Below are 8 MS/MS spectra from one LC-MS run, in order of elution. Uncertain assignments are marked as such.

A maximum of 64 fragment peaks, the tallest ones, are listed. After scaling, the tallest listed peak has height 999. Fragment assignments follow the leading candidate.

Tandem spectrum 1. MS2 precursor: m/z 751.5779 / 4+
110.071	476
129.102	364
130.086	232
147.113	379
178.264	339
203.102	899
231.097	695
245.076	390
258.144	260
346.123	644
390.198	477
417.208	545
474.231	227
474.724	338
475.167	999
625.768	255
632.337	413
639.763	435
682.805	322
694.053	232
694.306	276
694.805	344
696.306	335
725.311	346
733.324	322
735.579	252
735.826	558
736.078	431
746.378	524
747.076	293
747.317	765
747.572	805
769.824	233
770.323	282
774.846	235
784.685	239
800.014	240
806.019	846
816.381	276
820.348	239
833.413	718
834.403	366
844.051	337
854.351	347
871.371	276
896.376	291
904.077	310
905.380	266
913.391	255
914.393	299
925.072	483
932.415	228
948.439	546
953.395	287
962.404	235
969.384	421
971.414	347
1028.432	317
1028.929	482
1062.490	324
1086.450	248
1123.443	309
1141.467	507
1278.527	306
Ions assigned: 147.113 [y1 +K]; 390.198 [y3 +NE]; 632.337 [y5 +NK]; 746.378 [y6 +N]; 833.413 [y7 +S]; 417.208 [y7^2]; 948.439 [y8 +N[Deamidated]]; 474.724 [y8^2]; 1062.490 [y9 +N]; 682.805 [y12^2 +TSN]; 733.324 [y13^2 +T]; 806.019 [y21^3]; 925.072 [y24^3 +DEI]; 694.053 [y24^4]; 231.097 [b2 +TE]; 346.123 [b3 +D]; 475.167 [b4 +E]; 725.311 [b6 +IH]; 854.351 [b7 +E]; 969.384 [b8 +D]; 1141.467 [b10 +TA]; 1278.527 [b11 +H]; 639.763 [b11^2]; 696.306 [b12^2 +L]; 769.824 [b13^2 +M[Oxidation]]; 820.348 [b14^2 +T]; 914.393 [b16^2 +TS]; 971.414 [b17^2 +N]; 1028.432 [b18^2 +N]; 129.102 [y1-H2O]; 130.086 [y1-NH3]; 258.144 [y2-H2O]; 816.381 [y7-NH3]; 1123.443 [b10-H2O]; 905.380 [b16-H2O^2]; 962.404 [b17-H2O^2]; 203.102 [a2]; 735.579 [precursor-CH4SO^4]; 747.076 [precursor-H2O^4]; 747.317 [precursor-NH3^4]; 245.076 [internal ED]; 110.071 [Imm-H]; 694.306 [y24^4 isotope]; 735.826 [precursor-CH4SO^4 isotope]; 736.078 [precursor-CH4SO^4 2nd isotope]; 747.572 [precursor-NH3^4 isotope]; 770.323 [b13^2 isotope]; 1028.929 [b18^2 isotope]
Putative peptide: TEDEIHEDTAHLM[Oxidation]TTSNNN[Deamidated]SNNKNEK
Confidence: 75%
Other contenders: TEDEIHEDTAHLM[Oxidation]TTSNNNSN[Deamidated]NKNEK (prob. 15%); TEDEIHEDTAHLM[Oxidation]TTSNN[Deamidated]NSNNKNEK (prob. 5%)

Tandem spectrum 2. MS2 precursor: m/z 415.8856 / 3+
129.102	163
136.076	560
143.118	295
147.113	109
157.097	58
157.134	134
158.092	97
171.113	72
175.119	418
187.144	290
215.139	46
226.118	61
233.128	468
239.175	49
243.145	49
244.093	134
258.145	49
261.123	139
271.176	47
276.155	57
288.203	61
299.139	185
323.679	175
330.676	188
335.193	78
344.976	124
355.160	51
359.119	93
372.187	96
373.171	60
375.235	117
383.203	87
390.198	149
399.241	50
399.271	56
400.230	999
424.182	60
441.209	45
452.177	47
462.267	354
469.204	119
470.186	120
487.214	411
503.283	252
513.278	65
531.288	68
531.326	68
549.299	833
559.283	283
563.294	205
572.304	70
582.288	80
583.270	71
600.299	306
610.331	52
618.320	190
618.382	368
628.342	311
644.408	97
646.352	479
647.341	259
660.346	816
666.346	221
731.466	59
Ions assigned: 175.119 [y1 +R]; 288.203 [y2 +L]; 375.235 [y3 +S]; 462.267 [y4 +S]; 549.299 [y5 +S]; 646.352 [y6 +P]; 323.679 [y6^2]; 559.283 [y10^2]; 243.145 [b2 +KN]; 372.187 [b3 +E]; 487.214 [b4 +N[Deamidated]]; 600.299 [b5 +L]; 158.092 [y1-NH3]; 271.176 [y2-NH3]; 531.288 [y5-H2O]; 628.342 [y6-H2O]; 226.118 [b2-NH3]; 355.160 [b3-NH3]; 469.204 [b4-H2O]; 470.186 [b4-NH3]; 582.288 [b5-H2O]; 583.270 [b5-NH3]; 572.304 [a5]; 359.119 [internal NEN[Deamidated]]
Putative peptide: KNEN[Deamidated]LPSSSLR
Confidence: 95%

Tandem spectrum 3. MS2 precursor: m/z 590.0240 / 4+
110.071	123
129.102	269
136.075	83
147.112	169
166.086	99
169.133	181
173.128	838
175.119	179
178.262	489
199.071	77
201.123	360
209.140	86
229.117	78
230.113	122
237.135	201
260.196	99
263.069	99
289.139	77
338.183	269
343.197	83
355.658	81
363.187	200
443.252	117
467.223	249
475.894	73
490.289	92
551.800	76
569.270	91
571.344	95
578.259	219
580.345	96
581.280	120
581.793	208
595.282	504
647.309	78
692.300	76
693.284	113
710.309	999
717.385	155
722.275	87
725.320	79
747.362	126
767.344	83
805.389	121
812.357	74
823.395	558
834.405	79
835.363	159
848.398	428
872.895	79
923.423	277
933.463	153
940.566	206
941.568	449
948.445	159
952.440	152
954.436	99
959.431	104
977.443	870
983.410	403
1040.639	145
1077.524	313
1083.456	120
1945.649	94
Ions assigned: 175.119 [y1 +R]; 338.183 [y2 +Y]; 467.223 [y3 +E]; 595.282 [y4 +Q]; 710.309 [y5 +D]; 355.658 [y5^2]; 823.395 [y6 +L]; 952.440 [y7 +E]; 263.069 [b2 +M[Oxidation]D]; 289.139 [b5^2 +SVK]; 767.344 [b13^2]; 578.259 [y4-NH3]; 692.300 [y5-H2O]; 693.284 [y5-NH3]; 805.389 [y6-H2O]; 199.071 [b2-CH4SO]; 343.197 [internal DVK]; 136.075 [Imm-Y]
Putative peptide: M[Oxidation]DSVKEDVKNNQELDQEYR isolated at M+1
Confidence: 99%

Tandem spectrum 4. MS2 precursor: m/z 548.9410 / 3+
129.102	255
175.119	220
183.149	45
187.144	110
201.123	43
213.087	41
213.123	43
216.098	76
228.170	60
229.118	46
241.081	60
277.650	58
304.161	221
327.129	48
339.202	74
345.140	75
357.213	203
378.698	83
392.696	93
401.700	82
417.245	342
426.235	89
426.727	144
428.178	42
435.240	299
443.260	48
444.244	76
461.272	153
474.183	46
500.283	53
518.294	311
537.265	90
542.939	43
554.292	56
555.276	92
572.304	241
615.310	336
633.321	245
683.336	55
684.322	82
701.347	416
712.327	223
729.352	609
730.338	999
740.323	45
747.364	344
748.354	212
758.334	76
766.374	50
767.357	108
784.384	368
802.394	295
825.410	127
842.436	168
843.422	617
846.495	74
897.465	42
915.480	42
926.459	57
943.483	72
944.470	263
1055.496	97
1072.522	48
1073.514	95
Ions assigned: 175.119 [y1 +R]; 304.161 [y2 +E]; 417.245 [y3 +I]; 518.294 [y4 +T]; 633.321 [y5 +D]; 730.338 [y6 +N[Ammonia-loss]]; 843.422 [y7 +L]; 944.470 [y8 +T]; 1073.514 [y9 +E]; 228.170 [b2 +KV]; 357.213 [b3 +E]; 444.244 [b4 +S]; 572.304 [b5 +Q]; 701.347 [b6 +E]; 802.394 [b7 +T]; 401.700 [b7^2]; 915.480 [b8 +L]; 500.283 [y4-H2O]; 615.310 [y5-H2O]; 712.327 [y6-H2O]; 825.410 [y7-H2O]; 926.459 [y8-H2O]; 1055.496 [y9-H2O]; 339.202 [b3-H2O]; 426.235 [b4-H2O]; 554.292 [b5-H2O]; 555.276 [b5-NH3]; 277.650 [b5-H2O^2]; 683.336 [b6-H2O]; 684.322 [b6-NH3]; 784.384 [b7-H2O]; 392.696 [b7-H2O^2]; 897.465 [b8-H2O]; 542.939 [precursor-H2O^3]; 201.123 [internal VE-CO]; 216.098 [internal SQ]; 229.118 [internal VE]; 327.129 [internal ESQ-H2O]; 345.140 [internal ESQ]; 474.183 [internal ESQE]
Putative peptide: KVESQETLN[Ammonia-loss]DTIER
Confidence: 75%
Other contenders: anything else (prob. 25%)

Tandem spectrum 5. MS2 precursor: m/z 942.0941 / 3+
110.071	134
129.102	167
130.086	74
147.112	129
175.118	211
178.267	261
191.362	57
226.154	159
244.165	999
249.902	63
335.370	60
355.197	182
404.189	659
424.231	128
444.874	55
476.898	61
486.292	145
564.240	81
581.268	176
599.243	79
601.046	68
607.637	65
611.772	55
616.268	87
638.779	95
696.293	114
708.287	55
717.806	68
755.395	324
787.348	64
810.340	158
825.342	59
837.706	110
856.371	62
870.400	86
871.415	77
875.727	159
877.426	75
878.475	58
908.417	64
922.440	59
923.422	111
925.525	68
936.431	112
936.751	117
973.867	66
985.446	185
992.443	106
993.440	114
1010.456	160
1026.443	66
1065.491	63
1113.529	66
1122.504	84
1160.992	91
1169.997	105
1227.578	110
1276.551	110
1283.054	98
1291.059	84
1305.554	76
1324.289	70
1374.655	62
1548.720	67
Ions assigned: 147.112 [y1 +K]; 244.165 [y2 +P]; 486.292 [y4 +LE]; 755.395 [y7 +GPD]; 985.446 [y9 +DD]; 1113.529 [y10 +K]; 1227.578 [y11 +N]; 1374.655 [y12 +F]; 1548.720 [y14 +SS]; 1122.504 [y20^2]; 581.268 [b5]; 696.293 [b6 +N[Deamidated]]; 810.340 [b7 +N]; 923.422 [b8 +L]; 1010.456 [b9 +S]; 1276.551 [b11 +HE]; 638.779 [b11^2]; 856.371 [b15^2]; 1169.997 [b21^2]; 1291.059 [b23^2 +LE]; 129.102 [y1-H2O]; 130.086 [y1-NH3]; 226.154 [y2-H2O]; 355.197 [y3-H2O]; 564.240 [b5-NH3]; 992.443 [b9-H2O]; 993.440 [b9-NH3]; 1026.443 [b18-H2O^2]; 1160.992 [b21-H2O^2]; 936.431 [precursor-NH3^3]; 110.071 [Imm-H]
Putative peptide: LSNHEN[Deamidated]NLSHESSFNKDDGPDLEPK
Confidence: 60%
Other contenders: LSNHENN[Deamidated]LSHESSFNKDDGPDLEPK (prob. 35%)

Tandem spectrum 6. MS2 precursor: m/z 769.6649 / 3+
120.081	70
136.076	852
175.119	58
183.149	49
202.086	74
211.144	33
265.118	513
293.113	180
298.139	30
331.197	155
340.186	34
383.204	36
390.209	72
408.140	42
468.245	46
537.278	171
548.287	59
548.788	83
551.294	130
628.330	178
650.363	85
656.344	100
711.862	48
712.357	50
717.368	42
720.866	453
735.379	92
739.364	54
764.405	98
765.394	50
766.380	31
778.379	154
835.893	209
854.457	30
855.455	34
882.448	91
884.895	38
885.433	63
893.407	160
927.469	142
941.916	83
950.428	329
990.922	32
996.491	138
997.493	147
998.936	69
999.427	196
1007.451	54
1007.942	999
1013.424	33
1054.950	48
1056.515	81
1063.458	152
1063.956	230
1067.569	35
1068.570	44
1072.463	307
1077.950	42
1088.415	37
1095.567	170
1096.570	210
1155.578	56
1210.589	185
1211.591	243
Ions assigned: 175.119 [y1 +R]; 390.209 [y3 +TN]; 537.278 [y4 +F]; 650.363 [y5 +L]; 764.405 [y6 +N]; 927.469 [y7 +Y]; 1056.515 [y8 +E]; 1155.578 [y9 +V]; 656.344 [y10^2 +R]; 720.866 [y11^2 +E]; 778.379 [y12^2 +D]; 835.893 [y13^2 +D]; 893.407 [y14^2 +D]; 950.428 [y15^2 +N]; 1007.942 [y16^2 +N[Deamidated]]; 1072.463 [y17^2 +E]; 293.113 [b2 +YE]; 408.140 [b3 +N[Deamidated]]; 711.862 [y11-H2O^2]; 712.357 [y11-NH3^2]; 884.895 [y14-NH3^2]; 941.916 [y15-NH3^2]; 998.936 [y16-H2O^2]; 999.427 [y16-NH3^2]; 1063.458 [y17-H2O^2]; 1063.956 [y17-NH3^2]; 265.118 [a2]; 548.287 [internal RVEY]; 120.081 [Imm-F]; 136.076 [Imm-Y]
Putative peptide: YEN[Deamidated]NDDDERVEYNLFTNR
Confidence: 99%

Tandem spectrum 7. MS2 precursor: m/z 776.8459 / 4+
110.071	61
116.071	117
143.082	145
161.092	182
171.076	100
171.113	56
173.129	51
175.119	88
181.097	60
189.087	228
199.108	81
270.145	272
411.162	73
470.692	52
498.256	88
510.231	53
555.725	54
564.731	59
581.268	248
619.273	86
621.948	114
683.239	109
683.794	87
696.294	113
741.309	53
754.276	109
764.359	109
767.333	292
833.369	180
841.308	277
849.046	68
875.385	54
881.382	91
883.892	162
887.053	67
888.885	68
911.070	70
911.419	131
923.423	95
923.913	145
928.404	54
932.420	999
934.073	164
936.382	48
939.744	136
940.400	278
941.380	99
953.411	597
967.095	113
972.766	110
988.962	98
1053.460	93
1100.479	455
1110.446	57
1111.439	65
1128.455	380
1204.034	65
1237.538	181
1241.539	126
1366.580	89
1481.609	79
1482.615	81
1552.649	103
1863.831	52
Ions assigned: 175.119 [y1 +R]; 581.268 [y4 +NYE]; 696.294 [y5 +D]; 767.333 [y6 +A]; 953.411 [y7 +W]; 1100.479 [y8 +F]; 1237.538 [y9 +H]; 619.273 [y9^2]; 1366.580 [y10 +E]; 683.794 [y10^2]; 1481.609 [y11 +D]; 741.309 [y11^2]; 1552.649 [y12 +A]; 833.369 [y13^2 +I]; 883.892 [y14^2 +T]; 1863.831 [y15 +P]; 932.420 [y15^2]; 621.948 [y15^3]; 988.962 [y16^2 +I]; 1204.034 [y20^2]; 887.053 [y22^3 +N[Deamidated]H]; 939.744 [y24^3 +SA]; 972.766 [y25^3 +V]; 189.087 [b2 +ST]; 1128.455 [b11]; 564.731 [b11^2]; 1241.539 [b12 +I]; 936.382 [y7-NH3]; 875.385 [y14-NH3^2]; 923.913 [y15-NH3^2]; 171.076 [b2-H2O]; 270.145 [b3-H2O]; 881.382 [b9-H2O]; 1110.446 [b11-H2O]; 1111.439 [b11-NH3]; 555.725 [b11-H2O^2]; 161.092 [a2]; 171.113 [internal PT-CO]; 181.097 [internal PT-H2O]; 199.108 [internal PT]; 411.162 [internal SAN[Deamidated]H]; 498.256 [internal PTIAD]; 110.071 [Imm-H]; 1482.615 [y11 isotope]
Putative peptide: STVSAN[Deamidated]HSNNDIPTIADEHFWADNYER
Confidence: 75%
Other contenders: STVSANHSN[Deamidated]NDIPTIADEHFWADNYER (prob. 15%)

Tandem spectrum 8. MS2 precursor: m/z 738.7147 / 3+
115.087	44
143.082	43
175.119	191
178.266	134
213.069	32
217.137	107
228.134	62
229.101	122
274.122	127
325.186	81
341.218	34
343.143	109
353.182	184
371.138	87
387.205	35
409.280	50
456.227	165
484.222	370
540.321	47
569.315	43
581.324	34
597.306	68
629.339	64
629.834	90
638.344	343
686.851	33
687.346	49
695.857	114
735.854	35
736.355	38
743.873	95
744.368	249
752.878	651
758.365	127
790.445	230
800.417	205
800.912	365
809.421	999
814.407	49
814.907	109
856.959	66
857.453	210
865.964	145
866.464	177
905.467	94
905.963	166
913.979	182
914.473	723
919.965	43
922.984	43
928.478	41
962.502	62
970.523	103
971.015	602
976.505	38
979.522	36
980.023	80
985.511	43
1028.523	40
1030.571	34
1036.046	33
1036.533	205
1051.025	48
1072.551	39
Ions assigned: no assignments
Putative peptide: unidentified

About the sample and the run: Species sampled: Saccharomyces cerevisiae. Sample conditions: material: recombinant full-length Sgo1 with condensin holo-complex; treatment: BS3 crosslinking; extract: gel band, GluC then trypsin digest. Proteolysis: trypsin. Which instrument? Orbitrap Fusion Lumos.